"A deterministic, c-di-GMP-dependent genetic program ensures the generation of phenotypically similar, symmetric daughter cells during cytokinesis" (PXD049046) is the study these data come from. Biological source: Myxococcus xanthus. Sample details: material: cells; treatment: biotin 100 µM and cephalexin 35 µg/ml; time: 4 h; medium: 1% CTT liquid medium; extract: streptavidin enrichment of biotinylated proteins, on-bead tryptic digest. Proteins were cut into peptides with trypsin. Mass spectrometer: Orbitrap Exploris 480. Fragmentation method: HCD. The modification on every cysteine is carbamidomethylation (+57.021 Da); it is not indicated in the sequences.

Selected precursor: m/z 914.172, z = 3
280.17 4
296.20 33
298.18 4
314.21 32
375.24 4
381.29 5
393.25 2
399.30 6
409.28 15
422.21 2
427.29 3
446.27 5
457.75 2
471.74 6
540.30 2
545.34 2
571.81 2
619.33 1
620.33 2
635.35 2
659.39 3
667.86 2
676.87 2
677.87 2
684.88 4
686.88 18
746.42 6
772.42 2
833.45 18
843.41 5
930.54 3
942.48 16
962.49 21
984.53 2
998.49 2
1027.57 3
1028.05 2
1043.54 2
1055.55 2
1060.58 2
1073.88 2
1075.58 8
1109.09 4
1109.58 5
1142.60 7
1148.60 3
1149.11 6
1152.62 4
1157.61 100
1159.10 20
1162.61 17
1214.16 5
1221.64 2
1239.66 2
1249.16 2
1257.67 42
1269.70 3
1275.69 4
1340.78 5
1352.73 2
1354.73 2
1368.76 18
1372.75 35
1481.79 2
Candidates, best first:
#1 LISLPYSRPQNVPLSIESSNVASLR [99%]
Mods: none
Monoisotopic mass: 2739.4919 Da
Cleavages seen: 17 of 24
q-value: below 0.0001
Observed mass: 2739.494 Da
Explained peaks: 280.17 int. SLP-H2O, 296.20 b3-H2O, 298.18 int. SLP, 314.21 b3, 375.24 y3, 399.30 a4, 409.28 b4-H2O, 427.29 b4, 446.27 y4, 540.30 int. PLSIE, 545.34 y5, 635.35 b11++, 659.39 y6, 677.87 y13-H2O++, 684.88 b12++, 686.88 y13++, 746.42 y7, 833.45 y8, 930.54 b8, 962.49 y9, 1075.58 y10, 1109.09 y20++, 1148.60 y21-H2O++, 1149.11 y21-NH3++, 1157.61 y21++, 1162.61 y11, 1214.16 y22++, 1249.16 y23-NH3++, 1257.67 y23++, 1269.70 b11, 1275.69 y12, 1340.78 a12, 1354.73 y13-H2O, 1368.76 b12, 1372.75 y13